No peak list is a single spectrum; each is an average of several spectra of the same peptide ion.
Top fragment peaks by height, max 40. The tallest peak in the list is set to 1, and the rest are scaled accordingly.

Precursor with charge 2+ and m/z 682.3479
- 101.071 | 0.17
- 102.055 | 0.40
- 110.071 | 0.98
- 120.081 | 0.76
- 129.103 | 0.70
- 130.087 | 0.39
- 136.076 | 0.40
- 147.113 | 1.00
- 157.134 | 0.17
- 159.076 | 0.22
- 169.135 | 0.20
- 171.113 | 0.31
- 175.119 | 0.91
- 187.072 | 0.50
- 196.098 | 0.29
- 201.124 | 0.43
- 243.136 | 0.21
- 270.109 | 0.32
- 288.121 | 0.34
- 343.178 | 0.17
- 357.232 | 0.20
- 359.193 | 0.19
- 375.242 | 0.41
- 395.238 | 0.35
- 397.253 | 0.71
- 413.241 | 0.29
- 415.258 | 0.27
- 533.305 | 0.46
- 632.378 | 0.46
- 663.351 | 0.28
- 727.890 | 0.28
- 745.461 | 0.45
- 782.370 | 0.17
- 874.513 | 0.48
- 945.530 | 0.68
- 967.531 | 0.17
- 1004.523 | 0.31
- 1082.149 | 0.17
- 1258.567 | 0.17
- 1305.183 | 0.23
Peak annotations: [(102.055, "immonium E"), (159.076, "a2"), (175.119, "y1"), (187.072, "b2"), (270.109, "b3-H2O"), (288.121, "b3"), (357.232, "y3-H2O"), (359.193, "internal-SAVT"), (375.242, "y3"), (413.241, "internal-AEIV"), (533.305, "y5"), (632.378, "y6"), (745.461, "y7"), (874.513, "y8"), (945.530, "y9")]
Proposed peptide: GETMAEIVSAVTR
ID confidence: very strong
Mods: none
Molecular formula: C56H98N16O21S
Taxon: Escherichia coli
Residues whose order the peaks leave open: G1-E2, S9-A10, V11-T12

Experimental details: Source species: Escherichia coli. Peptide fragmentation: HCD.